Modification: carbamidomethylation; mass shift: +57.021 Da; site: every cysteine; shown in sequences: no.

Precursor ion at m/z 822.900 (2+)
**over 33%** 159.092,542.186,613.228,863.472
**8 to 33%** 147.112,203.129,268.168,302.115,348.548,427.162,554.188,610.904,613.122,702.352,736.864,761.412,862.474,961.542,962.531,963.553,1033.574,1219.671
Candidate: [-17.0265]-QEWDAAVTLMDAAIK, confident, 99%
Mods: cyclisation to pyroglutamate on the N-terminus | Elemental formula: C73H113N17O24S | Matched intensity: 59% | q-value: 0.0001 | Protein: Dynamin-like GTPase OPA1, mitochondrial (LOC113505491, A0A7E5WU03) | Position in protein: 738-752
Peaks accounted for: 147.11 y(1) | 761.41 y(7) | 862.47 y(8) | 961.54 y(9) | 427.16 b(3) | 542.19 b(4) | 613.23 b(5) | 302.12 internal WD | 159.09 Imm-W

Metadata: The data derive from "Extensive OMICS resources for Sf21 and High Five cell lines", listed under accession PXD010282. Organisms in this study: Spodoptera frugiperda and Trichoplusia ni. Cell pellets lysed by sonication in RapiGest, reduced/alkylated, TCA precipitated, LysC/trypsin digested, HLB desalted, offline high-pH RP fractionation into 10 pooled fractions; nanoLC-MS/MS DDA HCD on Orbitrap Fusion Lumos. Conditions of this sample: strain: High Five; material: cells; extract: tryptic peptides, high pH reversed-phase prefractionated; method: MaxQuant Andromeda peak list, HCD FTMS. Proteolytic enzyme: trypsin. Peaks come from MaxQuant's processed lists, in which most multiply charged fragments are given as 1+.